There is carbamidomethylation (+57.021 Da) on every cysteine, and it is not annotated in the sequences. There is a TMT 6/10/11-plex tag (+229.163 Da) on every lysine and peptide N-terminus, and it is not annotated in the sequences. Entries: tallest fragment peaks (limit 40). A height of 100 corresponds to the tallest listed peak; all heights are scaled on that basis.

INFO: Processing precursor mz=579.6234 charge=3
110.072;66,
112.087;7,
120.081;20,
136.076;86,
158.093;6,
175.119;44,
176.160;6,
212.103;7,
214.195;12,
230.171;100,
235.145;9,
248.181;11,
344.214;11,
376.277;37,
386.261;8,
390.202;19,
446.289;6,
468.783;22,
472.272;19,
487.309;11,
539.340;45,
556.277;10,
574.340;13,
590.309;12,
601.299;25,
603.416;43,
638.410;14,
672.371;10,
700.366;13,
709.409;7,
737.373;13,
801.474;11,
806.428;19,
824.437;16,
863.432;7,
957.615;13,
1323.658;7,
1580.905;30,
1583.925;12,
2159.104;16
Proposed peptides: {"CPNVYHFACAIR": "high"}
Modified residues: only the fixed ones
Molecular formula: C74[13C]4H118N21[15N]O19S2
Calculated mass: 1735.8490 Da
Bond coverage: 7 of 11
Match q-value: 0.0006
Protein: Histone-lysine N-methyltransferase 2D (KMT2D, O14686)
Location: 5109-5120
Protein's organism: Homo sapiens
Order taken from the database: P2-N3, A8-I11
Ions assigned:
110.072;66 imm(H),
112.087;7 imm(R-NH3),
120.081;20 imm(F),
136.076;86 imm(Y),
158.093;6 y1-NH3,
175.119;44 y1,
176.160;6 unassigned,
212.103;7 unassigned,
214.195;12 unassigned,
230.171;100 cleaved tag,
235.145;9 unassigned,
248.181;11 unassigned,
344.214;11 unassigned,
376.277;37 unassigned,
386.261;8 unassigned,
390.202;19 b1,
446.289;6 unassigned,
468.783;22 unassigned,
472.272;19 unassigned,
487.309;11 unassigned,
539.340;45 unassigned,
556.277;10 unassigned,
574.340;13 unassigned,
590.309;12 y5,
601.299;25 b3,
603.416;43 unassigned,
638.410;14 unassigned,
672.371;10 a4,
700.366;13 b4,
709.409;7 unassigned,
737.373;13 y6,
801.474;11 unassigned,
806.428;19 unassigned,
824.437;16 unassigned,
863.432;7 b5,
957.615;13 unassigned,
1323.658;7 unassigned,
1580.905;30 unassigned,
1583.925;12 unassigned,
2159.104;16 unassigned

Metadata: Species of origin: Homo sapiens. Sample details: strain: iPSC line with NKX2-1 GFP and SFTPC tdTomato reporters; material: iPSC-derived alveolar epithelial type 2 cells; genotype: doxycycline-inducible KRAS G12D in AAVS1; extract: whole proteome; tmt mix: doxycycline vs vehicle. The enzyme used for digestion was trypsin. Measured on Q Exactive HF-X. Note that fragments of known charge are reported as if singly charged.